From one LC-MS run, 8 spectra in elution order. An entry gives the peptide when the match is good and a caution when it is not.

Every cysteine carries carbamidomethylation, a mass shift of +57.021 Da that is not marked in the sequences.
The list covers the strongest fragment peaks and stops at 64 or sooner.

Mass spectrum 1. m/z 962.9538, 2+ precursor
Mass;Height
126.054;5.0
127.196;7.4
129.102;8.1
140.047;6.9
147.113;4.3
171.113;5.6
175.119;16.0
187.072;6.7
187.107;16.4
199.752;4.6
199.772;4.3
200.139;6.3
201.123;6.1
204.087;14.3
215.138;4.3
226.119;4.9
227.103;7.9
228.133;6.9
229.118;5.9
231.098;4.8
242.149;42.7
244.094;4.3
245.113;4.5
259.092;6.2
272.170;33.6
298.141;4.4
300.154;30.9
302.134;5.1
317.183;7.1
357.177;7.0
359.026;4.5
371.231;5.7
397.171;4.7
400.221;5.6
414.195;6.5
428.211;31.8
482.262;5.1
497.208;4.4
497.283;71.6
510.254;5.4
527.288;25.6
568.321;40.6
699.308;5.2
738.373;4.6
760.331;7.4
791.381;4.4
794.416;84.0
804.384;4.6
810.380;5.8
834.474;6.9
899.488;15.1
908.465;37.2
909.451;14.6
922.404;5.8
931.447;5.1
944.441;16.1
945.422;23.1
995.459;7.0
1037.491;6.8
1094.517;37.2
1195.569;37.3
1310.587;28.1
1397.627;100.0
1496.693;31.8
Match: ADIQVSDTGENPEAPQPR isolated at M+1
How sure: 0.99
Modified residues: none
Formula: C79H126N24O32
Intensity explained: 76%
Annotation: 175.119 (y1), 272.170 (y2), 497.283 (y4), 568.321 (y5), 794.416 (y7), 908.465 (y8), 1037.491 (y9), 1094.517 (y10), 1195.569 (y11), 1310.587 (y12), 1397.627 (y13), 699.308 (y13(2+)), 1496.693 (y14), 187.072 (b2), 300.154 (b3), 428.211 (b4), 527.288 (b5), 804.384 (y15-17(2+)), 510.254 (b5-17), 400.221 (a4), 187.107 (internal VS), 200.139 (internal QV-28), 201.123 (internal DI-28), 226.119 (internal PQ), 227.103 (internal PE), 228.133 (internal QV), 229.118 (internal DI), 242.149 (internal IQ), 244.094 (internal EN), 298.141 (internal PEA), 302.134 (internal VSD), 357.177 (internal DIQ)

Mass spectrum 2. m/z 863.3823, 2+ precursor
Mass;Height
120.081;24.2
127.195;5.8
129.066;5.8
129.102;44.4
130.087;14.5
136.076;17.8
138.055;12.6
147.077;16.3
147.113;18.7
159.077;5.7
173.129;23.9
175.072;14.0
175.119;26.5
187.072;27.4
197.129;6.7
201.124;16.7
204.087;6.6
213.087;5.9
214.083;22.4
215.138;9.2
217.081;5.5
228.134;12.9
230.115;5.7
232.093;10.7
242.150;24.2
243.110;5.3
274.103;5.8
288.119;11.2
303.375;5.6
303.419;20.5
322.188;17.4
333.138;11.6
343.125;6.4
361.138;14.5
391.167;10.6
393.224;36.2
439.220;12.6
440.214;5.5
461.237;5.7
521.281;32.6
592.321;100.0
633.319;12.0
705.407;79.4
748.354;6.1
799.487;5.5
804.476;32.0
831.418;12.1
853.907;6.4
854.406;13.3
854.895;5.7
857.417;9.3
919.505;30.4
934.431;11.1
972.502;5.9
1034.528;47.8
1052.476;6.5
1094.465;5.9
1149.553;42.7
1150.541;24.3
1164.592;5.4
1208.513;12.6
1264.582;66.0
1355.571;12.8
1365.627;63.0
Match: GAIQ[+0.9840]FNCWDTAGQEK
How sure: 0.80
Close rivals: GAIQFNCWDTAGQEK isolated at M+1, probability 0.10
Taxon: Stylophora pistillata
Annotation under the best match: 147.113 (y1), 461.237 (y4), 633.319 (y6), 748.354 (y7), 934.431 (y8), 1094.465 (y9), 1208.513 (y10), 1355.571 (y11), 129.066 (b2), 242.150 (b3), 129.102 (y1-18), 130.087 (y1-17), 120.081 (imm(F))

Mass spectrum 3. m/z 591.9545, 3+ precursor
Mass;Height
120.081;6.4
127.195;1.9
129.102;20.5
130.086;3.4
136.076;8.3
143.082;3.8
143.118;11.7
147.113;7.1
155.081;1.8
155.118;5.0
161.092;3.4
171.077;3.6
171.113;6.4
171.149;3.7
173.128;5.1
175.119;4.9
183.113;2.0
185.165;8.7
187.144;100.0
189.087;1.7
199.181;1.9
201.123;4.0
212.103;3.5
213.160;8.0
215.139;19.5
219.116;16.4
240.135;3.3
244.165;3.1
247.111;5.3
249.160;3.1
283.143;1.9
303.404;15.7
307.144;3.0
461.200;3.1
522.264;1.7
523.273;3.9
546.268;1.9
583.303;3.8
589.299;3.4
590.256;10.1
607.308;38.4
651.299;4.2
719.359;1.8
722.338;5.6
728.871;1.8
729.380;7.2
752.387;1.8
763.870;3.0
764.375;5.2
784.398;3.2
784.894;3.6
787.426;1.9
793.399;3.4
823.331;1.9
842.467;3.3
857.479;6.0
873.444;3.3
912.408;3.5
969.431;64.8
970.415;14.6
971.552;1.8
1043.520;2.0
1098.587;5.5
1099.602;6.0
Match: M[+15.9949]VGPNCPGIIKPGECK isolated at M+1
How sure: 0.55
Annotation: 147.113 (y1), 307.144 (y2), 590.256 (y5), 1098.587 (y10), 763.870 (y14(2+)), 247.111 (b2), 129.102 (y1-18), 130.086 (y1-17), 183.113 (b2-64), 240.135 (b3-64), 583.303 (b11-18(2+)), 219.116 (a2), 764.375 (y14(2+) iso1)

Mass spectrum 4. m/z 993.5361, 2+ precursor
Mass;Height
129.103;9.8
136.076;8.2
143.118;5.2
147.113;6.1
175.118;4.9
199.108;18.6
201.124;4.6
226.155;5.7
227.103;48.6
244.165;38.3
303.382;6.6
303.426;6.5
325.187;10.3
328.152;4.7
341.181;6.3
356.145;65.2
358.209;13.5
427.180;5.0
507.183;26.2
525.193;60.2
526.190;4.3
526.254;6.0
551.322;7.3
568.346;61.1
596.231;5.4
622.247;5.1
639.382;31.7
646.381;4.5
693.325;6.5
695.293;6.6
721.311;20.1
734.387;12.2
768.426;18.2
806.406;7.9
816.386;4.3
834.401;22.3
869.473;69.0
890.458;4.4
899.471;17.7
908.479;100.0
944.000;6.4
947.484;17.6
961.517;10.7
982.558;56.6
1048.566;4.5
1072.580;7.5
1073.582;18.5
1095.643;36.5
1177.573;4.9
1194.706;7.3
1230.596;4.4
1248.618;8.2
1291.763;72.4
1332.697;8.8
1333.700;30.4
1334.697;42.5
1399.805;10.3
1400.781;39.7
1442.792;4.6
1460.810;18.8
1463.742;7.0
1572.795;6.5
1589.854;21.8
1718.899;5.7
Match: VSPEEH[+15.9949]PVLLTEAPLNPK
How sure: 0.55
Close rivals: VSP[+15.9949]EEHPVLLTEAPLNPK, probability 0.20
Annotation under the best match: 147.113 (y1), 244.165 (y2), 358.209 (y3), 568.346 (y5), 639.382 (y6), 768.426 (y7), 869.473 (y8), 982.558 (y9), 1095.643 (y10), 1194.706 (y11), 1291.763 (y12), 646.381 (y12(2+)), 944.000 (y17(2+)), 695.293 (b6), 129.103 (y1-18), 226.155 (y2-18), 341.181 (y3-17), 551.322 (y5-17), 325.187 (internal PLN), 356.145 (internal PEE)

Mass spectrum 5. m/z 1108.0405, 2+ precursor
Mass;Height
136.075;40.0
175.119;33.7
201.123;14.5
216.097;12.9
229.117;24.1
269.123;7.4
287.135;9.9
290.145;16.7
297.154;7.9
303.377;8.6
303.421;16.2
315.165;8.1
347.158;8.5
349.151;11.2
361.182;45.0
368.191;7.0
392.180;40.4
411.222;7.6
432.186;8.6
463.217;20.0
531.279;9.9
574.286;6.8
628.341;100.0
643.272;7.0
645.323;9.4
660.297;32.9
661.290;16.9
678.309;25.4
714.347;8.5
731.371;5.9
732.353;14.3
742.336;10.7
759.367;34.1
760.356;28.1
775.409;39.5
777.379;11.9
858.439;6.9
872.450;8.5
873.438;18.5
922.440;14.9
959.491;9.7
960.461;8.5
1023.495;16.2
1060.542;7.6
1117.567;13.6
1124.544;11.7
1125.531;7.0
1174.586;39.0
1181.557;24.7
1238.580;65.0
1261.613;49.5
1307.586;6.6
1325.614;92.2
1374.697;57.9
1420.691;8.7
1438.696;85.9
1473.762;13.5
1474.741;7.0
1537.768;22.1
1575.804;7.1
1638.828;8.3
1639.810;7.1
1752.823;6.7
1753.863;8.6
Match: none found

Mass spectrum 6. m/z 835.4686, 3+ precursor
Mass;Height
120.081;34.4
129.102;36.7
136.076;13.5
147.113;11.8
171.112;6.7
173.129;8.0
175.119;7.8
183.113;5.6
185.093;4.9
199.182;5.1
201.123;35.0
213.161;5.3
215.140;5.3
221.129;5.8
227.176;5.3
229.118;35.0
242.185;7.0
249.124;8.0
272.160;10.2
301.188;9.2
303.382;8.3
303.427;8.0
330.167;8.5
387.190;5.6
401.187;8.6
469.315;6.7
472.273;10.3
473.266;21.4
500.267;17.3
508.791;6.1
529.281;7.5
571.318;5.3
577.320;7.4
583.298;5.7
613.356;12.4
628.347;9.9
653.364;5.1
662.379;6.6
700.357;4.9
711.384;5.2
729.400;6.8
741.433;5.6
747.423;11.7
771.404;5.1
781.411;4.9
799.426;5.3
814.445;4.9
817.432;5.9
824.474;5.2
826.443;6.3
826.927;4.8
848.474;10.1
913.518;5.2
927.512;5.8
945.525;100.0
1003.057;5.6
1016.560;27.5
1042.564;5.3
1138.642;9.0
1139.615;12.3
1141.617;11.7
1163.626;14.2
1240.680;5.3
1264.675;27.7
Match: VETGILKPGM[+15.9949]VVTFAPTGLSTE[+14.0157]VK
How sure: 0.65
Close rivals: VETGILKP[+15.9949]GMVVTFAPTGLSTE[+14.0157]VK, probability 0.20
Annotation under the best match: 147.113 (y1), 577.320 (y5), 747.423 (y7), 848.474 (y8), 945.525 (y9), 473.266 (y9(2+)), 1016.560 (y10), 508.791 (y10(2+)), 1163.626 (y11), 1264.675 (y12), 1003.057 (y19(2+)), 1138.642 (y22(2+)), 229.118 (b2), 330.167 (b3), 387.190 (b4), 500.267 (b5), 613.356 (b6), 1042.564 (b10), 1141.617 (b11), 571.318 (b11(2+)), 1240.680 (b12), 129.102 (y1-18), 472.273 (y4-18), 927.512 (y9-18), 662.379 (b13-18(2+)), 201.123 (a2), 171.112 (internal GI), 199.182 (internal IL-28), 221.129 (internal TF-28), 227.176 (internal IL), 242.185 (internal LK), 249.124 (internal TF), 272.160 (internal TGI), 401.187 (internal PGM[+15.9949]V), 120.081 (imm(F))

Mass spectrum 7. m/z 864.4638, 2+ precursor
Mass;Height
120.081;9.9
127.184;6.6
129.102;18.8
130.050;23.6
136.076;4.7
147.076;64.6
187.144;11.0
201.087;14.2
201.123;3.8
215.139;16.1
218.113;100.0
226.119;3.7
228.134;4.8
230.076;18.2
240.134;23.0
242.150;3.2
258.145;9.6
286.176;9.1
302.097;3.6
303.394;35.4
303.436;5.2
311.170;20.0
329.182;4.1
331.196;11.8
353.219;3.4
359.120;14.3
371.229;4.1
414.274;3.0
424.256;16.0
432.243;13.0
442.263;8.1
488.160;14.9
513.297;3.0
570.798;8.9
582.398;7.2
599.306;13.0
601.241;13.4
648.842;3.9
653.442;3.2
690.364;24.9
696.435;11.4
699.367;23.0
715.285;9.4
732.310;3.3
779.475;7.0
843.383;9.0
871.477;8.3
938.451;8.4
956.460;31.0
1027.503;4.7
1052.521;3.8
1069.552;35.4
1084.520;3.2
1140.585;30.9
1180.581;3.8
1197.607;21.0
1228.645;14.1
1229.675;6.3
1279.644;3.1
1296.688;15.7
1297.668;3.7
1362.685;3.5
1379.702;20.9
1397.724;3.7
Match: NDEELNKLLAGVTIAQ
How sure: 0.99
Modified residues: none
Formula: C74H126N20O27
Intensity explained: 75%
Taxon: Stylophora pistillata
Annotation: 147.076 (y1), 218.113 (y2), 331.196 (y3), 432.243 (y4), 230.076 (b2), 359.120 (b3), 488.160 (b4), 601.241 (b5), 715.285 (b6), 843.383 (b7), 956.460 (b8), 1069.552 (b9), 1140.585 (b10), 570.798 (b10(2+)), 1197.607 (b11), 599.306 (b11(2+)), 1296.688 (b12), 648.842 (b12(2+)), 1397.724 (b13), 699.367 (b13(2+)), 130.050 (y1-17), 201.087 (y2-17), 513.297 (y5-18), 938.451 (b8-18), 1052.521 (b9-17), 1180.581 (b11-17), 1279.644 (b12-17), 1379.702 (b13-18), 690.364 (b13-18(2+)), 187.144 (internal TI-28), 201.123 (internal VT), 215.139 (internal TI), 228.134 (internal LN), 240.134 (internal GVT-18), 242.150 (internal LAG), 258.145 (internal GVT), 286.176 (internal TIA), 329.182 (internal AGVT), 371.229 (internal GVTI)

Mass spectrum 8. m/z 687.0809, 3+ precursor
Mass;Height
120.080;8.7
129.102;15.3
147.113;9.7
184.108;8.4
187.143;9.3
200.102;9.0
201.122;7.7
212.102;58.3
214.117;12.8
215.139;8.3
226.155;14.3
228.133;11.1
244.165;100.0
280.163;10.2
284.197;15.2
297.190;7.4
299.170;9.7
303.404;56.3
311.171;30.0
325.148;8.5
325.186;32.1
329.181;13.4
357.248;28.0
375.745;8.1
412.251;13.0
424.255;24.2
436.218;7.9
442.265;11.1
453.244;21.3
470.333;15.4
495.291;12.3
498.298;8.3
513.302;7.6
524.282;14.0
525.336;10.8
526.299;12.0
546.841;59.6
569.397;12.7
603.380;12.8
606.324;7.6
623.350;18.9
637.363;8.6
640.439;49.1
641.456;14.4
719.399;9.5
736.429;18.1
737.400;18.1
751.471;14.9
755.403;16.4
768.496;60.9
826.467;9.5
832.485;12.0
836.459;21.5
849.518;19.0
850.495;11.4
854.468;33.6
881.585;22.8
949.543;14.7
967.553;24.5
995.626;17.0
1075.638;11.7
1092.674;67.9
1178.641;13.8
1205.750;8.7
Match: AGVTIAQGGVLPNIQAVLLPK
How sure: 0.99
Modified residues: none
Formula: C94H163N25O26
Intensity explained: 79%
Taxon: Stylophora pistillata
Annotation: 147.113 (y1), 244.165 (y2), 357.248 (y3), 470.333 (y4), 569.397 (y5), 640.439 (y6), 768.496 (y7), 881.585 (y8), 995.626 (y9), 1092.674 (y10), 546.841 (y10(2+)), 1205.750 (y11), 603.380 (y11(2+)), 228.133 (b3), 329.181 (b4), 442.265 (b5), 513.302 (b6), 755.403 (b9), 854.468 (b10), 967.553 (b11), 1178.641 (b13), 129.102 (y1-18), 226.155 (y2-18), 751.471 (y7-17), 1075.638 (y10-17), 311.171 (b4-18), 424.255 (b5-18), 495.291 (b6-18), 623.350 (b7-18), 836.459 (b10-18), 949.543 (b11-18), 184.108 (internal PN-28), 187.143 (internal TI-28), 200.102 (internal AQ), 201.122 (internal VT), 212.102 (internal PN), 214.117 (internal GGV), 215.139 (internal TI), 284.197 (internal AVL), 299.170 (internal QAV), 325.186 (internal LPN), 412.251 (internal IQAV), 453.244 (internal PNIQ), 524.282 (internal PNIQA)

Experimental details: Peptides were generated by digestion with trypsin. Fragmentation was carried out by HCD.